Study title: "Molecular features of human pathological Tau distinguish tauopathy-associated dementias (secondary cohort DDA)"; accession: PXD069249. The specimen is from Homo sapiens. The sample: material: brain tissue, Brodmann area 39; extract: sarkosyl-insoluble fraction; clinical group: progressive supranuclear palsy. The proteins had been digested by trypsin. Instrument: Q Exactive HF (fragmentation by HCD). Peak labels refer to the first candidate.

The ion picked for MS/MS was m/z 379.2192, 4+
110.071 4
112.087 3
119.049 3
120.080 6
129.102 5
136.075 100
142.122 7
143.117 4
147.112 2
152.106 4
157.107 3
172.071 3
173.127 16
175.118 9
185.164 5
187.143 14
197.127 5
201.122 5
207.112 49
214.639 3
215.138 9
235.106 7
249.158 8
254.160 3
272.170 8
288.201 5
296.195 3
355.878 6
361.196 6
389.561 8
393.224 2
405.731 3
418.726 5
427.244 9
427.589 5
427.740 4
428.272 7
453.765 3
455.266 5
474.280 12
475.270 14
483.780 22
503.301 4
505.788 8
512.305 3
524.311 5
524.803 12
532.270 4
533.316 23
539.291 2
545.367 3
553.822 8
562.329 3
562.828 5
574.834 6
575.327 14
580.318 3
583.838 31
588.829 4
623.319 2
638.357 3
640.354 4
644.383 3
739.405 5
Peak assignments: 175.118 = y1 +R | 272.170 = y2 +P | 428.272 = y3 +R | 214.639 = y3++ | 640.354 = y5 +PD | 483.780 = y8++ +LGR | 533.316 = y9++ +V | 355.878 = y9+++ | 583.838 = y10++ +T | 389.561 = y10+++ | 235.106 = b2 +AY | 157.107 = y1-H2O | 254.160 = y2-H2O | 623.319 = y5-NH3 | 418.726 = y7-NH3++ | 475.270 = y8-NH3++ | 524.311 = y9-H2O++ | 524.803 = y9-NH3++ | 574.834 = y10-H2O++ | 575.327 = y10-NH3++ | 207.112 = a2 | 173.127 = int(TV-CO) | 187.143 = int(LT-CO) | 197.127 = int(LT-H2O) | 201.122 = int(TV) | 215.138 = int(LT) | 112.087 = immonium R-NH3 | 136.075 = immonium Y
Candidates, best first:
  AYLTVLGRPDRPR (near certain, 99%)
Calculated monoisotopic mass: 1512.8525 Da
Share of listed intensity explained: 70%
Bonds covered: 8 of 12
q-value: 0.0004